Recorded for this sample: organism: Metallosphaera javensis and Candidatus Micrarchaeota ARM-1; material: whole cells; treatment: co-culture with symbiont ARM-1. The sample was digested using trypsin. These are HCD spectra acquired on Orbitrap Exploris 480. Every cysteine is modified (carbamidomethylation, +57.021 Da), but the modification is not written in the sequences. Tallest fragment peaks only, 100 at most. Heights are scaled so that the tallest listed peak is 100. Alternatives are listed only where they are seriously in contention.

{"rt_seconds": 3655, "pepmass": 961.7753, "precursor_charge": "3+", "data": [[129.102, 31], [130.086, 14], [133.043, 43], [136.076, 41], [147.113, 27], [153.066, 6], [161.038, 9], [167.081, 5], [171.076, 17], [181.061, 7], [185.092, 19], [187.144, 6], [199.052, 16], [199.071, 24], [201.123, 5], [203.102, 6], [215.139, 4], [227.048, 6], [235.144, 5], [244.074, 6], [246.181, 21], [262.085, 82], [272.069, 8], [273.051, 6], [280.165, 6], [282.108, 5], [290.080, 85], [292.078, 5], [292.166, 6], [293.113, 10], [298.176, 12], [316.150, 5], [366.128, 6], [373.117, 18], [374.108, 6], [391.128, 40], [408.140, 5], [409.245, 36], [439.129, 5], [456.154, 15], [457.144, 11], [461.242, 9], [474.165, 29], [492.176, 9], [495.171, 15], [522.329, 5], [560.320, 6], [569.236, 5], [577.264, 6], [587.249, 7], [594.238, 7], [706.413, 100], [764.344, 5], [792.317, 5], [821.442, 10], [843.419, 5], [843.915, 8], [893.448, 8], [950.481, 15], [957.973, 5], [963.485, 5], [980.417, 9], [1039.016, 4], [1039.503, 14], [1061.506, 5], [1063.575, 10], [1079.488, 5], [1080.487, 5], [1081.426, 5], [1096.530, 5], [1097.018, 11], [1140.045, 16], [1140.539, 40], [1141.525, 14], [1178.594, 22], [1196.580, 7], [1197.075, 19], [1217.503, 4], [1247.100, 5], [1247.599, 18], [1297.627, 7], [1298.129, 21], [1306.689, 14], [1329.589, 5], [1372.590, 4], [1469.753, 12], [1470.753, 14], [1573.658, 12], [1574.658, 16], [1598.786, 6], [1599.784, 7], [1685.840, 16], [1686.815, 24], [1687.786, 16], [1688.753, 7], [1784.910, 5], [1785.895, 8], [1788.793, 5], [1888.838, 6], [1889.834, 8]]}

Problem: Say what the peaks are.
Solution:
- y1 +K, 147.113
- y2 +V, 246.181
- y3 +Y, 409.245
- y4 +I, 522.329
- y6 +PS, 706.413
- y7 +D, 821.442
- y8 +E, 950.481
- y9 +I, 1063.575
- y10 +D, 1178.594
- y11 +K, 1306.689
- y12 +Y, 1469.753
- y13 +E, 1598.786
- y14 +S, 1685.840
- y14(2+), 843.419
- y15 +V, 1784.910
- y17(2+) +YE, 1039.016
- y18(2+) +D, 1096.530
- y19(2+) +S, 1140.045
- y20(2+) +L, 1196.580
- y21(2+) +T, 1247.100
- y22(2+) +T, 1297.627
- b2 +CE, 290.080
- b3 +T, 391.128
- b4 +T, 492.176
- y1-H2O, 129.102
- y1-NH3, 130.086
- b2-H2O, 272.069
- b3-H2O, 373.117
- b4-H2O, 474.165
- b5-H2O, 587.249
- b9-H2O, 1081.426
- a1, 133.043
- a2, 262.085
- internal PS-H2O, 167.081
- internal PS, 185.092
- internal TL-CO, 187.144
- internal LS, 201.123
- internal TT, 203.102
- internal TL, 215.139
- internal PSI-H2O, 280.165
- internal YK, 292.166
- internal YE, 293.113
- internal PSI, 298.176
- internal LSD, 316.150
- internal SDY, 366.128
- internal DYE, 408.140
- internal PSIY, 461.242
- internal SDYE, 495.171
- imm Y, 136.076
- y14(2+) iso1, 843.915
- y19(2+) iso1, 1140.539
- y20(2+) iso1, 1197.075
- y12 iso1, 1470.753
- y13 iso1, 1599.784

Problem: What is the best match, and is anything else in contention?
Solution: CETTLSDYEVSEYKDIEDPSIYVK (confidence 99%)